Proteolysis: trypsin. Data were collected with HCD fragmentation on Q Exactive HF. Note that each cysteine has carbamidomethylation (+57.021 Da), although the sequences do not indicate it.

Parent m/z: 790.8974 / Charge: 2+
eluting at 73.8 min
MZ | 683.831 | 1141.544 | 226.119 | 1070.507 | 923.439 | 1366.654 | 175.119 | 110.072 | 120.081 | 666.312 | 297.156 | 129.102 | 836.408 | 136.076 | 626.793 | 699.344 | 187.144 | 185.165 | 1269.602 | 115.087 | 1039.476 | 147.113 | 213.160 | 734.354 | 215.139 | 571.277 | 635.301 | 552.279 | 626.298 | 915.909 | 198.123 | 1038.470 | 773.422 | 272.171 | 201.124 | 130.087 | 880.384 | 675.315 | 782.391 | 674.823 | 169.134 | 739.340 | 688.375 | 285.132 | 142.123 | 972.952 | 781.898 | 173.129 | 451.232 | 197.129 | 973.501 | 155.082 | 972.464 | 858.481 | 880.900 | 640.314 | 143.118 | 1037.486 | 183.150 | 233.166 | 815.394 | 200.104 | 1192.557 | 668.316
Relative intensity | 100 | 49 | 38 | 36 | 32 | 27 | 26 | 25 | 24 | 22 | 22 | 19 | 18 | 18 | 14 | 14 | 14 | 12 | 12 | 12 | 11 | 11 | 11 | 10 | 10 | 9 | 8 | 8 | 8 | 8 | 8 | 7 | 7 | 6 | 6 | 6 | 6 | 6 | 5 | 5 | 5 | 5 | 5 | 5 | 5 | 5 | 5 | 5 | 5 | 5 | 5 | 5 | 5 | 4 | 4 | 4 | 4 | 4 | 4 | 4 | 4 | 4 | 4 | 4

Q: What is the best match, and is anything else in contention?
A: LTPQAFSHFTFER (confidence 99%)

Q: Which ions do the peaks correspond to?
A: imm(H) 110.072, imm(F) 120.081, y1 175.119, a2 187.144, b2-H2O 197.129, internal PQ-CO 198.123, internal QA 200.104, b2 215.139, internal PQ 226.119, internal HF 285.132, internal PQA 297.156, y3 451.232, y4 552.279, y9++ 571.277, y10-H2O++ 626.298, y10-NH3++ 626.793, y10++ 635.301, internal PQAFSH 668.316, y11-H2O++ 674.823, y11-NH3++ 675.315, y11++ 683.831, y5 699.344, y12++ 734.354, prec-H2O++ 781.898, prec-NH3++ 782.391, y6 836.408, y7 923.439, y8 1070.507, y9 1141.544, y10 1269.602, y11 1366.654